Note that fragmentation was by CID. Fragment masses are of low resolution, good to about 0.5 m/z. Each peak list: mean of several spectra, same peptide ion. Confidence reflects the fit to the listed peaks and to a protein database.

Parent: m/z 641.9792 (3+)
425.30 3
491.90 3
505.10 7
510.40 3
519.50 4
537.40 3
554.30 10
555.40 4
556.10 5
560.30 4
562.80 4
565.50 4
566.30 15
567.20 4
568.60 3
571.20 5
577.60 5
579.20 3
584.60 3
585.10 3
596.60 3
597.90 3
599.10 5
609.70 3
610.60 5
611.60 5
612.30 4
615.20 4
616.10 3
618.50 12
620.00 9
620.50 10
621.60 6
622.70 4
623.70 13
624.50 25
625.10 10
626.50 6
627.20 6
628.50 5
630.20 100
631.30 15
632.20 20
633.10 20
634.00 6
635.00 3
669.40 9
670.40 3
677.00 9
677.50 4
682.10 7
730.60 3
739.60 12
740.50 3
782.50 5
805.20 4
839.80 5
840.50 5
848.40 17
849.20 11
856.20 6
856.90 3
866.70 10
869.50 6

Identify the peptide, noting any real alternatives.
#1 EVSMDDHKLSLDELHR (prob. 0.99)

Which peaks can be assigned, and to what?
624.50 y10^2+, 848.40 y14^2+, 566.30 y14^3+, 739.60 y12^2+, 554.30 y4, 669.40 y5, 677.00 b12-H2O^2+ or b6, 869.50 y7, 782.50 y6, 555.40 y4 M+1, 425.30 y3, 670.40 y5 M+1

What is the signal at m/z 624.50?
You are looking at y10^2+ at m/z 624.50, which corresponds to the last 10 residues (HKLSLDELHR), charge 2+.

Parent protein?
Sodium/potassium-transporting ATPase subunit alpha-1 (Atp1a1, P06685), residues 38 to 53.

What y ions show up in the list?
y3, y4, y5, y6, y7, y10, y12 and y14.